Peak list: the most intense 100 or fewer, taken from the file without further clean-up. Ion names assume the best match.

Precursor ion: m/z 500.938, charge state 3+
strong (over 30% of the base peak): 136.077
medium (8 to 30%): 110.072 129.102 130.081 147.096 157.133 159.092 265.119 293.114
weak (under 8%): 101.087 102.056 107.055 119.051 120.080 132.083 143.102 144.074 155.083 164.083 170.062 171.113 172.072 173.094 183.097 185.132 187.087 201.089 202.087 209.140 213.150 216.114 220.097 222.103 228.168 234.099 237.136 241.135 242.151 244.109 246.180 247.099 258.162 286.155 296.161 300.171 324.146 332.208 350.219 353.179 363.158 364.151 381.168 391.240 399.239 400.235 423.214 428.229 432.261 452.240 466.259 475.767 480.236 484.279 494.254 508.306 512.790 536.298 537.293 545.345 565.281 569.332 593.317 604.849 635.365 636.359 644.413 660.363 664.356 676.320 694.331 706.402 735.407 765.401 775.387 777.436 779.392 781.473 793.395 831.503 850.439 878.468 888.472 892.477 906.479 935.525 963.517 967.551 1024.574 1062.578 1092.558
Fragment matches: 102.056: imm. E, 110.072: imm. H, 129.102: y1-H2O, 136.077: imm. Y, 159.092: imm. W, 171.113: int LG, 173.094: int EA-CO, 201.089: int EA, 209.140: int HV-CO, 216.114: int GW-CO, 237.136: int HV, 242.151: int ALG, 244.109: int GW, 246.180: y2, 258.162: int WV-CO, 265.119: a2, 286.155: int WV, 293.114: b2, 300.171: int IW, 324.146: int WH, 350.219: int HVI, 364.151: b3, 381.168: int GWH, 391.240: y6++, 399.239: int VIW, 423.214: int WHV, 428.229: int ALGW, 432.261: y3, 475.767: y7-NH3++, 480.236: int GWHV, 484.279: y7++, 494.254: int LGWH, 512.790: y8++, 536.298: int WHVI, 545.345: y4, 569.332: y9++, 604.849: y10++, 644.413: y5, 660.363: y11-H2O++, 781.473: y6, 967.551: y7, 1024.574: y8
Best candidate: YEALGWHVIWVK
Confidence: confident
Mods: none; Monoisotopic mass: 1499.7925 Da; Intensity explained: 67%; Neutral mass: 1499.792 Da

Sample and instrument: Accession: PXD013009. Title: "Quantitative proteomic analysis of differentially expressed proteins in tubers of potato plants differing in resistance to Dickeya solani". The analysed material came from Solanum tuberosum. The sample: material: tuber tissue. The protease here was trypsin. Instrument = Q Exactive.